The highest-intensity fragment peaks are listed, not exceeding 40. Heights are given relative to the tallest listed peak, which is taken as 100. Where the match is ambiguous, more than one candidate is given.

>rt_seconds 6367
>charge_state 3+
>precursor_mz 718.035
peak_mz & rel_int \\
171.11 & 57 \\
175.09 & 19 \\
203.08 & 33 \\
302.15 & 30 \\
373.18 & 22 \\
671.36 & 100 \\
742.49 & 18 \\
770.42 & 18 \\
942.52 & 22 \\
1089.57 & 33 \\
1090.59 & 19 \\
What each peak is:
671.36: y5
770.42: y6
942.52: y8
1089.57: y9
171.11: b2
302.15: b3
373.18: b4
175.09: int(MA-CO)
203.08: int(MA)
Rank 1: AVMAVFDDTLFTAVPHVYR
Conf.: high
Mods: none | Share of listed intensity explained: 90% | Measured neutral mass: 2151.083 Da | Residues the ladder does not order: A1-V2, V5-L10, T12-A13, P15-R19

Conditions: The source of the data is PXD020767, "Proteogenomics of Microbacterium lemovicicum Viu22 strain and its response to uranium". The sample under study is from Microbacterium sp. LEw-1055. Experimental condition: strain: Viu22. Cleavage enzyme: trypsin. MS/MS acquired on Q Exactive HF.